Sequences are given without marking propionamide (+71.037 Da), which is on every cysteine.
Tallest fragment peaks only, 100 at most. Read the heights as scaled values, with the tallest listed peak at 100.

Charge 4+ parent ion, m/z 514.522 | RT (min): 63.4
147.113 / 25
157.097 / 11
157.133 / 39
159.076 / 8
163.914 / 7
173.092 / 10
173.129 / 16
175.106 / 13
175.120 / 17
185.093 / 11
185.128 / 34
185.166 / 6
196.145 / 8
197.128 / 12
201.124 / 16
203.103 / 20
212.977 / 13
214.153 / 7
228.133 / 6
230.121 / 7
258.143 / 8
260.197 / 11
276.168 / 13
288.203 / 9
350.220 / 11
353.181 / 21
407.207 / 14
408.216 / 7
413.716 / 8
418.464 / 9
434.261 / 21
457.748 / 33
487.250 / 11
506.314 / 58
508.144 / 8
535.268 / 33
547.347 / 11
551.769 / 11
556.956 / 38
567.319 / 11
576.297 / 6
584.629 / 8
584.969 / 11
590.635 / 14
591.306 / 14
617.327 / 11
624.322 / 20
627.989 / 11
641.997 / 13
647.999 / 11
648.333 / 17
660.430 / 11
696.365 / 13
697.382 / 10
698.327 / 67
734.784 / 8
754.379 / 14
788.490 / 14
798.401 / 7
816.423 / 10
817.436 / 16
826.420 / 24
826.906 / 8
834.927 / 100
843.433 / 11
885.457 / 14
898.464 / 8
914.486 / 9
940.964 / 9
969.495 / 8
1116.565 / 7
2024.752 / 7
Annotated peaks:
* 175.12 = y1
* 276.17 = y2
* 407.21 = y3
* 535.27 = y4
* 698.33 = y5
* 826.42 = y6
* 413.72 = y6 2+
* 487.25 = y7 2+
* 551.77 = y8 2+
* 834.93 = y13 2+
* 556.96 = y13 3+
* 885.46 = y14 2+
* 590.64 = y14 3+
* 624.32 = y15 3+
* 648.00 = y16 3+
* 185.13 = b2
* 816.42 = b14-NH3 2+
* 157.13 = a2
* 173.09 = AT internal
* 175.11 = TT-CO internal
* 185.09 = TT-H2O internal
* 197.13 = PV internal
* 203.10 = TT internal
* 696.37 = PVRVDE internal
* 648.33 = y16 3+ isotope
Sequences that fit:
1) IATTPVRVDEFKYQMTR (confidence 0.99)
Molecular formula: C91H147N25O27S; Calculated monoisotopic mass: 2054.0619 Da; Matched intensity: 50%; Bond coverage: 12 of 16; Organism: Bos taurus; Order not fixed by the main ion series: P5-D9
Likely interfering peptide: QLQLISSLK (2+), giving y1 147.11, y2 260.20, y4 434.26, y5 547.35, y6 660.43, y7 788.49

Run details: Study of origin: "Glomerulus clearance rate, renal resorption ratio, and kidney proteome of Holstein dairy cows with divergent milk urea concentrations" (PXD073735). The biological material was derived from Bos taurus. Recorded for this sample: strain: German Holstein; material: kidney cortex and medulla; medium: total mixed ration, 15% crude protein. The protease here was trypsin. Instrument of acquisition: Q Exactive HF.